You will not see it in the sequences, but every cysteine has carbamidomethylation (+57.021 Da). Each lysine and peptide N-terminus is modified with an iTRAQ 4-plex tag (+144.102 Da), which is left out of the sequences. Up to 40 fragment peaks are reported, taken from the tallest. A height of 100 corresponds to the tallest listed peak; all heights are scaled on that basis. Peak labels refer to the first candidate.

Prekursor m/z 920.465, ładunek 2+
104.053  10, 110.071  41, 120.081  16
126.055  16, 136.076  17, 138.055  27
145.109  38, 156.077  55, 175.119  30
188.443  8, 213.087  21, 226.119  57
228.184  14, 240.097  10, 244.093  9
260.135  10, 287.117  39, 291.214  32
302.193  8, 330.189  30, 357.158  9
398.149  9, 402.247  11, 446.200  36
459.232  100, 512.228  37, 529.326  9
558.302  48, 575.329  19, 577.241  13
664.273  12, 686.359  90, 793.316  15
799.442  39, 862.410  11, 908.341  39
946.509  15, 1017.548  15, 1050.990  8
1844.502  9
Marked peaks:
mz,ion
156.08,y1
287.12,y2
512.23,y4
330.19,b3
459.23,b4
558.30,b5
686.36,b6
799.44,b7
946.51,b8
1017.55,b9
398.15,y3-NH3
302.19,a3
213.09,int(PD)
226.12,int(PQ)
357.16,int(PQM)
104.05,Imm-M
110.07,Imm-H
120.08,Imm-F
145.11,cleaved tag
Best match: GGAEVQIFAPDVPQMH
ID confidence: high
Mods: only the fixed ones | Backbone bonds with an ion: 10 of 15 | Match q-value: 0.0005 | Observed mass: 1838.915 Da | Cleavage: one end was not made by the enzyme | Residues the ladder does not order: G1-A3, P10-V12, P13-Q14

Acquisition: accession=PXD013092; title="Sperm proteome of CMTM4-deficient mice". Species of origin: Mus musculus. For digestion, trypsin was used. What were the spectra measured on? Q Exactive.